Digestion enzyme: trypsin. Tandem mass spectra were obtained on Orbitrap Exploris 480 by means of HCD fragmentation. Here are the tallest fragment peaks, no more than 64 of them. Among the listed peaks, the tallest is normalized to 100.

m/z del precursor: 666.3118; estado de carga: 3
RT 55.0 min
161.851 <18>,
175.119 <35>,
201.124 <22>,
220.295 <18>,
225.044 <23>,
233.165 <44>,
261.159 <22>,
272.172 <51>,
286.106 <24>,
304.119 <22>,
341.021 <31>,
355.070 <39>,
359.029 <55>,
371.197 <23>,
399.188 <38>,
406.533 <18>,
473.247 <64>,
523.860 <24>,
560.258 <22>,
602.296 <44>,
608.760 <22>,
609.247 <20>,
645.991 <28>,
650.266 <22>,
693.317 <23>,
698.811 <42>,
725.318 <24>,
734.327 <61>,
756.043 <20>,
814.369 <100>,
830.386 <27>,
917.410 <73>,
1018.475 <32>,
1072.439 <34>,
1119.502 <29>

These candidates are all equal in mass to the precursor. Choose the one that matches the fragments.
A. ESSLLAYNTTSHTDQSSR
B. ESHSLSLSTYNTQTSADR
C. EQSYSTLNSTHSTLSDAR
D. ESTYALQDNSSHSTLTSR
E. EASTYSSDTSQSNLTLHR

A, namely ESSLLAYNTTSHTDQSSR. b and y ions with a match: 10 for A, 1 for B, 1 for C, 1 for D and 1 for E.

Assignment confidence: very high
Fragment assignments: {"y1": 175.119, "b3-H2O": 286.106, "b3": 304.119, "b4-H2O": 399.188, "y10^2": 560.258, "y11-NH3^2": 608.760, "y6": 693.317, "y12^2": 698.811, "y13-H2O^2": 725.318, "y13^2": 734.327, "y7": 830.386, "y8": 917.410, "y9": 1018.475, "y10": 1119.502}